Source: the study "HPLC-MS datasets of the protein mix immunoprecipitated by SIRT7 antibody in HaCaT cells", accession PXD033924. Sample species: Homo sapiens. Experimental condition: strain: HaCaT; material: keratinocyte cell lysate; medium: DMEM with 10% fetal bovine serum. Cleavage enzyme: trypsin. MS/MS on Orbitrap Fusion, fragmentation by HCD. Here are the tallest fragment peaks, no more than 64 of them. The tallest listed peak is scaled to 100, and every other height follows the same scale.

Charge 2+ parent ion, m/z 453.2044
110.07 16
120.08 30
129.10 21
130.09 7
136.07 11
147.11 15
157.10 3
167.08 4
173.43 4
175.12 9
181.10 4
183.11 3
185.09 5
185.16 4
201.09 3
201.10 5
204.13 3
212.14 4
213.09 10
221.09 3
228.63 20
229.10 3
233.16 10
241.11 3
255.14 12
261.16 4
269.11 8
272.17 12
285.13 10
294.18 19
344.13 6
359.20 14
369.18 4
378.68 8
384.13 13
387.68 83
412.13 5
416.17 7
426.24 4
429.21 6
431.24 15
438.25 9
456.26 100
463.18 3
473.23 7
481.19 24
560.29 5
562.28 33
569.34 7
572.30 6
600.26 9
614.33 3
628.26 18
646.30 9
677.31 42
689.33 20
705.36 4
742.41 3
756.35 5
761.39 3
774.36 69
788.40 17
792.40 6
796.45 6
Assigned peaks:
mz,ion
147.11,y1 +K
294.18,y2 +F
431.24,y3 +H
562.28,y4 +M
677.31,y5 +D
774.36,y6 +P
387.68,y6++
229.10,b2 +MP
344.13,b3 +D
129.10,y1-H2O
130.09,y1-NH3
756.35,y6-H2O
378.68,y6-H2O++
201.10,a2
185.09,PD-CO internal
213.09,PD internal
241.11,MH-CO internal
269.11,MH internal
285.13,HF internal
384.13,DMH internal
416.17,MHF internal
481.19,PDMH internal
628.26,PDMHF internal
110.07,immonium H
120.08,immonium F
Rank 1: MPDMHFK (99%)
Modifications: none; Calculated monoisotopic mass: 904.3935 Da; Precursor error: +0.8 ppm; Explained intensity: 57%; Bonds covered: 6 of 6; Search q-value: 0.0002; Protein match: Neuroblast differentiation-associated protein AHNAK (AHNAK, Q09666); Species: Homo sapiens